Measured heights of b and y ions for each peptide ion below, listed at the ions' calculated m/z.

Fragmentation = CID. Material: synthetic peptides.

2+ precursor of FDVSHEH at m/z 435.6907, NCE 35
156.0768; I=8 = y_1
263.1026; I=64 = b_2
285.1194; I=7 = y_2
304.6430; I=41 = y_5^2
358.1559; I=3 = b_6^2
362.1711; I=36 = b_3
422.1783; I=17 = y_3
449.2031; I=2 = b_4
509.2103; I=74 = y_4
586.2620; I=5 = b_5
608.2787; I=100 = y_5
715.3046; I=10 = b_6
723.3057; I=20 = y_6

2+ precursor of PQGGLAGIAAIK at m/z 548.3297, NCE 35
226.1186; I=21 = b_2
260.1969; I=3 = y_2
283.1401; I=4 = b_3
331.2340; I=3 = y_3
340.1616; I=2 = b_4
402.2711; I=8 = y_4
435.7740; I=4 = y_10^2
453.2456; I=5 = b_5
499.8033; I=4 = y_11^2
515.3552; I=2 = y_5
524.2827; I=4 = b_6
572.3766; I=18 = y_6
581.3042; I=2 = b_7
643.4138; I=24 = y_7
694.3882; I=4 = b_8
756.4978; I=5 = y_8
765.4254; I=4 = b_9
813.5193; I=9 = y_9
836.4625; I=9 = b_10
870.5407; I=100 = y_10
949.5466; I=6 = b_11
998.5993; I=7 = y_11

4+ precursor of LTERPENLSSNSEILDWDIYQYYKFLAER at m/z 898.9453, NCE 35
375.1987; I=1 = y_3
420.7141; I=2 = b_7^2
463.7584; I=3 = y_7^2
477.2562; I=9 = b_8^2
500.2827; I=4 = b_4
520.7722; I=9 = b_9^2
564.2882; I=3 = b_10^2
621.3097; I=7 = b_11^2
635.3511; I=4 = y_5
664.8257; I=7 = b_12^2
675.0035; I=2 = y_15^3
690.8510; I=4 = y_10^2
712.6982; I=9 = y_16^3
726.3781; I=4 = b_6
729.3470; I=22 = b_13^2
747.3930; I=8 = y_11^2
755.7124; I=3 = y_17^3
763.4461; I=4 = y_6
784.7231; I=2 = y_18^3
785.8890; I=25 = b_14^2
804.9065; I=14 = y_12^2
822.7374; I=3 = y_19^3
840.4210; I=9 = b_7
842.4310; I=13 = b_15^2
851.7480; I=6 = y_20^3
880.7587; I=7 = y_21^3
918.4534; I=3 = y_22^3
926.5094; I=2 = y_7
953.5051; I=12 = b_8
955.4596; I=59 = y_14^2
956.4677; I=33 = y_23^3
986.8101; I=1 = b_24^3
992.9842; I=3 = b_17^2
999.4819; I=2 = y_24^3
1012.0016; I=100 = y_15^2
1031.8329; I=6 = y_25^3
1035.8329; I=1 = b_25^3
1040.5371; I=12 = b_9
1050.4977; I=3 = b_18^2
1068.5437; I=56 = y_16^2
1073.5276; I=2 = b_26^3
1083.8666; I=2 = y_26^3
1089.5728; I=3 = y_8
1097.2065; I=2 = b_27^3
1107.0397; I=2 = b_19^2
1126.8807; I=7 = y_27^3
1127.5691; I=21 = b_10
1133.0649; I=28 = y_17^2
1160.5634; I=4 = y_28^3
1176.5809; I=28 = y_18^2
1217.6313; I=2 = y_9
1233.6024; I=19 = y_19^2
1241.6121; I=4 = b_11
1277.1184; I=19 = y_20^2
1320.6345; I=10 = y_21^2
1328.6440; I=1 = b_12
1434.1980; I=1 = y_23^2
1457.6866; I=1 = b_13

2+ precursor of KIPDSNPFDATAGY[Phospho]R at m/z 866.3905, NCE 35
418.1486; I=1 = y_2
454.2660; I=10 = b_4
475.1701; I=10 = y_3
539.2237; I=4 = y_9^2
541.2980; I=2 = b_5
543.2667; I=2 = b_10^2
546.2072; I=9 = y_4
629.3091; I=1 = b_12^2
639.7612; I=4 = y_11^2
647.2549; I=11 = y_5
655.3409; I=5 = b_6
657.8199; I=1 = b_13^2
697.2747; I=8 = y_12^2
718.2920; I=49 = y_6
745.8010; I=100 = y_13^2
752.3937; I=4 = b_7
779.3347; I=2 = b_14^2
802.3431; I=31 = y_14^2
833.3189; I=12 = y_7
899.4622; I=5 = b_8
980.3873; I=5 = y_8
1014.4891; I=32 = b_9
1077.4401; I=40 = y_9
1085.5262; I=3 = b_10
1186.5739; I=3 = b_11
1191.4830; I=5 = y_10
1257.6110; I=3 = b_12
1278.5150; I=28 = y_11
1314.6324; I=1 = b_13
1393.5420; I=4 = y_12
1490.5947; I=23 = y_13
1557.6621; I=1 = b_14
1603.6788; I=2 = y_14

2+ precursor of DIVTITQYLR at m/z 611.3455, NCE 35
175.1190; I=3 = y_1
229.1183; I=21 = b_2
288.2030; I=12 = y_2
328.1867; I=21 = b_3
397.2320; I=1 = y_6^2
429.2344; I=15 = b_4
447.7558; I=2 = y_7^2
451.2664; I=25 = y_3
497.2900; I=38 = y_8^2
542.3184; I=19 = b_5
553.8320; I=5 = y_9^2
579.3250; I=31 = y_4
643.3661; I=13 = b_6
680.3726; I=100 = y_5
771.4247; I=8 = b_7
793.4567; I=29 = y_6
894.5043; I=85 = y_7
934.4880; I=11 = b_8
993.5728; I=32 = y_8
1047.5721; I=20 = b_9

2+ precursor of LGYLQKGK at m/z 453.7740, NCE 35
147.1128; I=5 = y_1
171.1128; I=9 = b_2
204.1343; I=11 = y_2
287.1896; I=2 = y_5^2
332.2292; I=16 = y_3
334.1761; I=40 = b_3
368.7213; I=91 = y_6^2
380.7213; I=2 = b_7^2
397.2320; I=100 = y_7^2
447.2602; I=36 = b_4
460.2878; I=19 = y_4
573.3719; I=64 = y_5
575.3188; I=8 = b_5
703.4138; I=5 = b_6
736.4352; I=31 = y_6
760.4352; I=11 = b_7
793.4567; I=38 = y_7

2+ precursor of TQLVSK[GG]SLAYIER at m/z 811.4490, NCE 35
230.1135; I=7 = b_2
304.1616; I=15 = y_2
343.1976; I=38 = b_3
417.2456; I=37 = y_3
429.7376; I=2 = b_7^2
442.2660; I=15 = b_4
529.2980; I=4 = b_5
547.3036; I=3 = y_8^2
580.3090; I=78 = y_4
590.8196; I=14 = y_9^2
640.3539; I=10 = y_10^2
651.3461; I=57 = y_5
696.8959; I=29 = y_11^2
724.3932; I=2 = b_12^2
760.9252; I=3 = y_12^2
764.4301; I=30 = y_6
771.4359; I=22 = b_6
851.4622; I=78 = y_7
858.4680; I=7 = b_7
971.5520; I=17 = b_8
1042.5891; I=24 = b_9
1093.6000; I=25 = y_8
1180.6321; I=100 = y_9
1205.6525; I=17 = b_10
1279.7004; I=39 = y_10
1318.7366; I=12 = b_11
1392.7845; I=18 = y_11
1447.7792; I=7 = b_12

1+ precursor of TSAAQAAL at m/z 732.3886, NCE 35
260.1241; I=1 = b_3
331.1612; I=3 = b_4
402.2347; I=16 = y_4
459.2198; I=17 = b_5
473.2718; I=18 = y_5
530.2569; I=49 = b_6
544.3090; I=5 = y_6
601.2940; I=100 = b_7

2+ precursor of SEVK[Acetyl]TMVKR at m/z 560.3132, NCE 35
175.1190; I=7 = y_1
217.0819; I=18 = b_2
303.2139; I=10 = y_2
316.1503; I=7 = b_3
317.6889; I=1 = y_5^2
402.2823; I=28 = y_3
452.2758; I=100 = y_7^2
486.2558; I=9 = b_4
516.7972; I=7 = y_8^2
533.3228; I=35 = y_4
587.3035; I=3 = b_5
634.3705; I=65 = y_5
718.3440; I=3 = b_6
804.4760; I=45 = y_6
817.4124; I=5 = b_7
903.5444; I=22 = y_7

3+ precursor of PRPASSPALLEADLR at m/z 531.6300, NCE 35
175.1190; I=4 = y_1
254.1611; I=2 = b_2
288.2030; I=13 = y_2
347.1876; I=3 = b_7^2
358.7005; I=11 = y_6^2
382.7061; I=14 = b_8^2
403.2299; I=14 = y_3
415.2425; I=10 = y_7^2
422.2510; I=1 = b_4
439.2481; I=74 = b_9^2
450.7611; I=3 = y_8^2
474.2671; I=35 = y_4
495.7902; I=100 = b_10^2
499.2875; I=14 = y_9^2
542.8035; I=1 = y_10^2
560.3115; I=39 = b_11^2
586.3195; I=3 = y_11^2
596.3151; I=19 = b_6
603.3097; I=61 = y_5
653.3435; I=21 = b_13^2
670.3644; I=2 = y_13^2
693.3679; I=1 = b_7
709.8856; I=6 = b_14^2
716.3937; I=32 = y_6
748.4150; I=4 = y_14^2
764.4050; I=12 = b_8
829.4778; I=4 = y_7
877.4890; I=14 = b_9
990.5731; I=2 = b_10

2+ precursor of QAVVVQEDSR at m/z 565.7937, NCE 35
200.1030; I=9 = b_2
262.1510; I=23 = y_2
299.1714; I=18 = b_3
377.1779; I=14 = y_3
398.2398; I=9 = b_4
416.7116; I=9 = y_7^2
466.2458; I=9 = y_8^2
497.3082; I=9 = b_5
506.2205; I=27 = y_4
634.2791; I=95 = y_5
733.3475; I=100 = y_6
832.4159; I=45 = y_7
869.4363; I=9 = b_8
931.4843; I=23 = y_8

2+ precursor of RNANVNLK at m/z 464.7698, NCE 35
147.1128; I=9 = y_1
228.6193; I=1 = b_4^2
260.1969; I=9 = y_2
271.1513; I=2 = b_2
278.1535; I=3 = b_5^2
294.1792; I=2 = y_5^2
335.1750; I=5 = b_6^2
342.1884; I=6 = b_3
374.2398; I=9 = y_3
386.7192; I=2 = y_7^2
391.7170; I=8 = b_7^2
456.2314; I=100 = b_4
473.3082; I=3 = y_4
555.2997; I=22 = b_5
587.3511; I=4 = y_5
658.3882; I=1 = y_6
669.3427; I=41 = b_6
772.4312; I=3 = y_7
782.4268; I=34 = b_7

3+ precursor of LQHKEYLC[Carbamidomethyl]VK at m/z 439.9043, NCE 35
242.1499; I=7 = b_2
246.1812; I=1 = y_2
254.1555; I=2 = b_4^2
318.6768; I=5 = b_5^2
379.2088; I=3 = b_3
400.2085; I=6 = b_6^2
406.2119; I=6 = y_3
456.7505; I=2 = b_7^2
470.2520; I=6 = y_7^2
507.3038; I=2 = b_4
519.2960; I=7 = y_4
536.7659; I=4 = b_8^2
538.7815; I=100 = y_8^2
586.3000; I=4 = b_9^2
602.8108; I=8 = y_9^2
636.3464; I=1 = b_5
682.3593; I=7 = y_5
811.4019; I=5 = y_6
939.4968; I=1 = y_7

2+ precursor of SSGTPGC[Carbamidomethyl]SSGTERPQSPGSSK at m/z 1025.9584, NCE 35
475.2511; I=12 = y_5
562.2831; I=8 = y_6
702.8393; I=1 = y_14^2
782.8546; I=4 = y_15^2
787.3945; I=18 = y_8
788.8364; I=1 = b_16^2
837.3629; I=1 = b_17^2
859.8918; I=100 = y_17^2
909.3896; I=2 = b_19^2
910.4156; I=6 = y_18^2
938.9263; I=20 = y_19^2
943.4955; I=15 = y_9
982.4423; I=6 = y_20^2
1072.5382; I=4 = y_10
1108.4211; I=2 = b_12
1230.6073; I=6 = y_12
1264.5222; I=14 = b_13
1317.6393; I=6 = y_13
1404.6714; I=7 = y_14
1489.6335; I=5 = b_15
1576.6656; I=9 = b_16
1621.7235; I=2 = y_16
1718.7762; I=8 = y_17